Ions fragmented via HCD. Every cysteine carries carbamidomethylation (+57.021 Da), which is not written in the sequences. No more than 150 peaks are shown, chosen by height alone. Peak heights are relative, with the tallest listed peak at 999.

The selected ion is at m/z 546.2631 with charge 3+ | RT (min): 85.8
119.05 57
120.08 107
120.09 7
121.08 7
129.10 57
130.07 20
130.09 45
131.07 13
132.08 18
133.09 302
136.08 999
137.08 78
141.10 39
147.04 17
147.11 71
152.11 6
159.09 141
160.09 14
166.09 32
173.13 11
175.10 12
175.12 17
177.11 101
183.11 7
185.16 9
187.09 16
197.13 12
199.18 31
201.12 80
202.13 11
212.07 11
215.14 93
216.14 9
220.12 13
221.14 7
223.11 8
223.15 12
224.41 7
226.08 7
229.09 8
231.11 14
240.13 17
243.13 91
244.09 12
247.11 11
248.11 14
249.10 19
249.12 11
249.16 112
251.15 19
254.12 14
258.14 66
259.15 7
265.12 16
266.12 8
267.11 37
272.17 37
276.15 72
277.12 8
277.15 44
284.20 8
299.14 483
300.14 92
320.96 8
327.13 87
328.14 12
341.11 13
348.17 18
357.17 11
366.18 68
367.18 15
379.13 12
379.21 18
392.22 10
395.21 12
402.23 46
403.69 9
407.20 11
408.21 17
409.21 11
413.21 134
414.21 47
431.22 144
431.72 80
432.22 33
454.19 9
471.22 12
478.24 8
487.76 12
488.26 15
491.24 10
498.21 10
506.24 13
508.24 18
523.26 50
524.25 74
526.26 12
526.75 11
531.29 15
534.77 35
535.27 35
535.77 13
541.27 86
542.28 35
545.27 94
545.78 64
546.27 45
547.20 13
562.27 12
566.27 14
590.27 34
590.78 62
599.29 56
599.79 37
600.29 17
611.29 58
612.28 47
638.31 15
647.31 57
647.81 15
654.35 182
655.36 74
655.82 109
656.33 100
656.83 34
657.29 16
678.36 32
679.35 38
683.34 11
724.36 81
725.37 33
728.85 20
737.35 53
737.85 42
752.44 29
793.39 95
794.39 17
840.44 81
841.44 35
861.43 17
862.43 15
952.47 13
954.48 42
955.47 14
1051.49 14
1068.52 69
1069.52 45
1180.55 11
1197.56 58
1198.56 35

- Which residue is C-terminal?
  Residue: lysine (K).

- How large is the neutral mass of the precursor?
  M = (m/z − 1.00728) × 3 = 1635.767 Da.

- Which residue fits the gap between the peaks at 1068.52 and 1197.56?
  The residue mass of glutamate (E) is 129.04, which matches the gap of 129.04.

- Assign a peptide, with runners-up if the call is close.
  #1 YYLENNWLQHEK (99%)

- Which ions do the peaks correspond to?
  129.10	y1-H2O
130.07	y2-NH3++
130.09	y1-NH3
136.08	immonium Y
137.08	immonium Y 13C
147.11	y1
159.09	immonium W
160.09	immonium W 13C
215.14	internal LE-CO
216.14	internal LE-CO 13C
226.08	internal EN-H2O
229.09	internal NN
243.13	internal LE
244.09	internal EN
249.10	internal HE-H2O
249.16	internal YL-CO
258.14	y2-H2O
259.15	y2-H2O 13C
266.12	internal QH
267.11	internal HE
276.15	y2
277.15	internal YL
299.14	a2
300.14	a2 13C
327.13	b2
328.14	b2 13C
357.17	internal LEN
379.21	internal LQH
395.21	y3-H2O
413.21	y3
414.21	internal NWL
471.22	internal LENN
523.26	y4-H2O
524.25	y4-NH3
526.26	y8-NH3++
534.77	y8++
535.27	y8++ 13C
535.77	y8++ 13C2
541.27	y4
542.28	y4 13C
590.27	y9-H2O++
590.78	y9-NH3++
599.29	y9++
599.79	y9++ 13C
600.29	y9++ 13C2
647.31	y10-NH3++
647.81	y10-NH3++ 13C
654.35	y5
655.36	y5 13C
655.82	y10++
656.33	y10++ 13C
656.83	y10++ 13C2
728.85	y11-NH3++
737.35	y11++
737.85	y11++ 13C
840.44	y6
841.44	y6 13C
954.48	y7
1051.49	y8-NH3
1068.52	y8
1069.52	y8 13C
1197.56	y9
1198.56	y9 13C